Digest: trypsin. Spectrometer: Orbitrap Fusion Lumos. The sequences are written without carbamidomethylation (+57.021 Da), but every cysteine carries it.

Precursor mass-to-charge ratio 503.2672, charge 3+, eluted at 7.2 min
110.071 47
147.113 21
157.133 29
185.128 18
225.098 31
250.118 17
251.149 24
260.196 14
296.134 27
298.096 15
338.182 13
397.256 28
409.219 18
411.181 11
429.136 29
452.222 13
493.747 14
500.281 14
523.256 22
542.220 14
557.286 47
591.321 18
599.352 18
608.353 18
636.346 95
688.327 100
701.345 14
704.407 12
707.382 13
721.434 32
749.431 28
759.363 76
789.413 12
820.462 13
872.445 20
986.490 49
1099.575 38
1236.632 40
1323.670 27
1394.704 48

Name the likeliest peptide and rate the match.
LASHLNLAMCHLK
Reliability: confident, 99%

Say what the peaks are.
110.071 → Imm-H
147.113 → y1
157.133 → a2
185.128 → b2
225.098 → int(SH)
251.149 → int(HL)
260.196 → y2
296.134 → int(ASH)
298.096 → int(CH)
338.182 → int(SHL)
397.256 → y3
409.219 → b4
411.181 → int(CHL)
429.136 → int(MCH)
452.222 → int(SHLN)
493.747 → y8(2+)
542.220 → int(MCHL)
557.286 → y4
608.353 → a6
636.346 → b6
688.327 → y5
721.434 → a7
749.431 → b7
759.363 → y6
820.462 → b8
872.445 → y7
986.490 → y8
1099.575 → y9
1236.632 → y10
1323.670 → y11
1394.704 → y12

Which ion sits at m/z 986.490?
The m/z 986.490 peak is y8, meaning the last 8 residues (NLAMCHLK), charge 1+.

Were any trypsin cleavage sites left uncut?
It has none.

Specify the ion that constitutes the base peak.
The identity of the m/z 688.327 peak is y5: the last 5 residues (MCHLK), charge 1+.